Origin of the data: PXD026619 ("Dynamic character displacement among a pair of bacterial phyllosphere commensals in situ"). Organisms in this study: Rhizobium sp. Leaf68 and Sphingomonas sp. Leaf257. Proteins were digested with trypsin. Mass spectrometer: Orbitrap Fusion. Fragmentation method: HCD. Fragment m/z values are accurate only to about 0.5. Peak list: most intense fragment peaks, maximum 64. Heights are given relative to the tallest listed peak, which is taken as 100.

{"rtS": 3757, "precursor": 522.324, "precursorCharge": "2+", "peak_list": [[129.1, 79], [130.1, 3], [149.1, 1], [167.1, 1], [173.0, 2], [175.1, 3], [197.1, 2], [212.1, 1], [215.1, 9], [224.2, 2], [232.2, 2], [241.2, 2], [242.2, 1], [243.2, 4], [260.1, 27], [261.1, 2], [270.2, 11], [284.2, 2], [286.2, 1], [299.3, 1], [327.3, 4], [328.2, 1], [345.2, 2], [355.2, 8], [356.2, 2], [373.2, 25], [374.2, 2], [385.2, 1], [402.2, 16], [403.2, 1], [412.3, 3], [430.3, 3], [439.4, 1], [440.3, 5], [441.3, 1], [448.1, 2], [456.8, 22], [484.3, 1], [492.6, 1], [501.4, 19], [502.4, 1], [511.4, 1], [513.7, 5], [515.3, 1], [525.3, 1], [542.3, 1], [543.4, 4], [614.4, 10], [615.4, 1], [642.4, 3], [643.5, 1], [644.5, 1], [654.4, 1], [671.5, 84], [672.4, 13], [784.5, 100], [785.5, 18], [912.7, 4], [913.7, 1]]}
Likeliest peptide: MKIGLVGLGR
Match probability: 99%
Explained intensity: 73%; Bond coverage: 7 of 9; Order taken from the database: G7-G9
Fragment matches:
* 175.1 = y1
* 402.2 = y4
* 501.4 = y5
* 614.4 = y6
* 671.5 = y7
* 784.5 = y8
* 912.7 = y9
* 456.8 = y9++
* 260.1 = b2
* 373.2 = b3
* 430.3 = b4
* 543.4 = b5
* 642.4 = b6
* 215.1 = y2-NH3
* 327.3 = y3-H2O
* 243.2 = b2-NH3
* 355.2 = b3-H2O
* 412.3 = b4-H2O
* 374.2 = b3 13C
* 403.2 = y4 13C
* 502.4 = y5 13C
* 615.4 = y6 13C
* 643.5 = b6 13C
* 672.4 = y7 13C
* 785.5 = y8 13C
* 913.7 = y9 13C